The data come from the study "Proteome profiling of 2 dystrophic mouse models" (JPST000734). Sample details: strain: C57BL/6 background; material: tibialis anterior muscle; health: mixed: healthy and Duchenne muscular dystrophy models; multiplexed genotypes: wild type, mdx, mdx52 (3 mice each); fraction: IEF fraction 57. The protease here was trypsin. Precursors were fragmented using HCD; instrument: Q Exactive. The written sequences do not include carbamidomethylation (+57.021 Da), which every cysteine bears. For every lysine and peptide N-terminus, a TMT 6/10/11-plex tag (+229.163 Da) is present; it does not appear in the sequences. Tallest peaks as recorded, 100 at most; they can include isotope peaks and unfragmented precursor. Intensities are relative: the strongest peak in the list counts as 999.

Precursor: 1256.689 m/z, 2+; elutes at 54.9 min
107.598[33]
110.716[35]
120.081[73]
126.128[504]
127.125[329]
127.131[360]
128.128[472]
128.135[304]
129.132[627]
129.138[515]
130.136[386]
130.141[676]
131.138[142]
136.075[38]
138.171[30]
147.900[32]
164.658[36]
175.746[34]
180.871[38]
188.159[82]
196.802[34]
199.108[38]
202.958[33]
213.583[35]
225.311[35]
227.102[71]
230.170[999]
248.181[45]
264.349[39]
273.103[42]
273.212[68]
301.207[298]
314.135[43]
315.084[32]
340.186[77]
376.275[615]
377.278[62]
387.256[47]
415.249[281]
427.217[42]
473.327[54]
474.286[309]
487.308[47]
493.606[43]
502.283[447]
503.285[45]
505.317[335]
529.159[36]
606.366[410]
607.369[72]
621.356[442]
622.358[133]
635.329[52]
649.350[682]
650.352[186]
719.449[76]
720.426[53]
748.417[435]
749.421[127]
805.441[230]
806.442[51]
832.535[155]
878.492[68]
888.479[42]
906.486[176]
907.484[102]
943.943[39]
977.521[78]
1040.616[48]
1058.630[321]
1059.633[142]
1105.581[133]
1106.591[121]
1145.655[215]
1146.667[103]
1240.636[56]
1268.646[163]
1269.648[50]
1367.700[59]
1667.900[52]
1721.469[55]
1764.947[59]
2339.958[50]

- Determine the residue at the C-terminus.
  Lysine, K.

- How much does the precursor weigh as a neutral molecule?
  The value is 2511.363 Da, the product of (m/z − 1.00728) and 2.

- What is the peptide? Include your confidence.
  ANSFVGTAQYVSPELLTEK
Assignment confidence: 99%

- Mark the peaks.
    120.081 immonium F
  126.128 tag reporter
  127.125 tag reporter
  127.131 tag reporter
  128.128 tag reporter
  128.135 tag reporter
  129.132 tag reporter
  129.138 tag reporter
  130.136 tag reporter
  130.141 tag reporter
  131.138 tag reporter
  136.075 immonium Y
  199.108 int. PE-CO
  227.102 int. PE
  230.170 whole tag
  273.212 a1
  301.207 b1
  314.135 int. SPE
  340.186 int. PEL
  376.275 y1
  377.278 y1 13C
  387.256 a2
  415.249 b2
  427.217 int. SPEL
  474.286 a3
  487.308 y2-H2O
  502.283 b3
  503.285 b3 13C
  505.317 y2
  606.366 y3
  607.369 y3 13C
  621.356 a4
  622.358 a4 13C
  649.350 b4
  650.352 b4 13C
  719.449 y4
  720.426 a5
  748.417 b5
  749.421 b5 13C
  805.441 b6
  806.442 b6 13C
  832.535 y5
  878.492 a7
  888.479 b7-H2O
  906.486 b7
  907.484 b7 13C
  977.521 b8
  1040.616 y7-H2O
  1058.630 y7
  1059.633 y7 13C
  1105.581 b9
  1106.591 b9 13C
  1145.655 y8
  1146.667 y8 13C
  1268.646 b10
  1269.648 b10 13C
  1764.947 y14

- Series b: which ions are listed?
  b1, b2, b3, b4, b5, b6, b7, b8, b9 and b10.

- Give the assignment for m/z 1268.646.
  m/z 1268.646 corresponds to b10, i.e. the first 10 residues (ANSFVGTAQY), charge 1+.